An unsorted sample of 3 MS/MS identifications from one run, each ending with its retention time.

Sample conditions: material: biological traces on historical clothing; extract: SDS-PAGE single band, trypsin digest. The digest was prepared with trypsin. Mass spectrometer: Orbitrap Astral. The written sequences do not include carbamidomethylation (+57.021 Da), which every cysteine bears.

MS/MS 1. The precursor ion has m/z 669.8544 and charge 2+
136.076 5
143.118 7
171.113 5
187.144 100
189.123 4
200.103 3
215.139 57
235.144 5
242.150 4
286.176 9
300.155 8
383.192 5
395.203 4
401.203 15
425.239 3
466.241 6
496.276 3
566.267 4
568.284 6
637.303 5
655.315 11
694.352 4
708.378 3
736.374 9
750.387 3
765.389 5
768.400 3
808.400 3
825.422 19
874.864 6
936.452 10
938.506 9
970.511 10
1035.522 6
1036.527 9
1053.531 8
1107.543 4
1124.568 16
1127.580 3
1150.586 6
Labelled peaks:
mz,ion
189.123,y(2)
568.284,y(6)
655.315,y(7)
768.400,y(8)
825.422,y(9)
938.506,y(10)
1053.531,y(11)
1124.568,y(12)
215.139,b(2)
286.176,b(3)
401.203,b(4)
1150.586,b(12)
171.113,y(2)-H2O
637.303,y(7)-H2O
750.387,y(8)-H2O
808.400,y(9)-NH3
1035.522,y(11)-H2O
1107.543,y(12)-NH3
383.192,b(4)-H2O
496.276,b(5)-H2O
187.144,a(2)
300.155,internal-LAD
395.203,internal-GLSH
Suggested sequence: TLADLGLSHAGNVA (prob. 0.99)
Recorded at 24.4 min

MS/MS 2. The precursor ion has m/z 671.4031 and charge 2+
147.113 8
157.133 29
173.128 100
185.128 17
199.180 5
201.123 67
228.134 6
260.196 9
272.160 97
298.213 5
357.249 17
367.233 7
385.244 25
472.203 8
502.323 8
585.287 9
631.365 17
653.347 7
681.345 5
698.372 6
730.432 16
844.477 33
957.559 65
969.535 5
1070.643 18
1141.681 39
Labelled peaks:
mz,ion
147.113,y(1)
260.196,y(2)
502.323,y(4)
631.365,y(5)
730.432,y(6)
844.477,y(7)
957.559,y(8)
1070.643,y(9)
1141.681,y(10)
201.123,b(2)
272.160,b(3)
385.244,b(4)
367.233,b(4)-H2O
173.128,a(2)
357.249,a(4)
157.133,internal-IA-CO
185.128,internal-IA
228.134,internal-LN
298.213,internal-IAI
472.203,internal-NVQ[Deamidated]E
Suggested sequence: SIAILNVQ[Deamidated]EILK (prob. 0.99)
Recorded at 32.5 min

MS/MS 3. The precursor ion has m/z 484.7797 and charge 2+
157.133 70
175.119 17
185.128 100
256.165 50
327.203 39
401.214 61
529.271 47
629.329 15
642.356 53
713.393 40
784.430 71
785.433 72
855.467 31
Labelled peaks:
mz,ion
175.119,y(1)
401.214,y(3)
529.271,y(4)
642.356,y(5)
713.393,y(6)
784.430,y(7)
855.467,y(8)
185.128,b(2)
256.165,b(3)
327.203,b(4)
157.133,a(2)
785.433,y(7)+i
Suggested sequence: LAAAIQPER (prob. 0.99)
Recorded at 15.9 min